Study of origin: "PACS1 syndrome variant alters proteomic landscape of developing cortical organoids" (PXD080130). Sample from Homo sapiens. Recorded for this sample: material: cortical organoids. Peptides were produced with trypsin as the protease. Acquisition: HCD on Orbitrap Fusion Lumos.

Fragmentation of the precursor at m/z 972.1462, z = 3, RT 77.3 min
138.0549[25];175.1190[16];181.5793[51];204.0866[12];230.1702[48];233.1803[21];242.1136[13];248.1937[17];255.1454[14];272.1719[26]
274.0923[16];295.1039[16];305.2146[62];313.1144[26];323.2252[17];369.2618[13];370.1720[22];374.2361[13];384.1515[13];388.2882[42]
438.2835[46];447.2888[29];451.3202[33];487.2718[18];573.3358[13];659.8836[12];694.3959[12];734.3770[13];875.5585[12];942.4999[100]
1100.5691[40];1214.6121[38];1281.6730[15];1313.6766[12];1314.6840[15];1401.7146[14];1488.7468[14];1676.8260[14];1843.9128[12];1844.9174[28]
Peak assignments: [(175.1190, "y1 +R"), (272.1719, "y2 +P"), (573.3358, "y5 +LST"), (942.4999, "y9"), (1100.5691, "y11 +GT"), (1214.6121, "y12 +N"), (1313.6766, "y13 +V"), (1843.9128, "y19"), (255.1454, "y2-NH3"), (487.2718, "b3-H3PO4 2+"), (242.1136, "internal-PGS"), (370.1720, "internal-NGTP"), (305.2146, "intact tag"), (1314.6840, "y13 13C")]
Top candidate: (+304.21)-S(+79.97)K(+304.21)S(+79.97)PASTSSVNGTPGSQLSTPR
Match probability: 75%
Observed mass: 2913.417 Da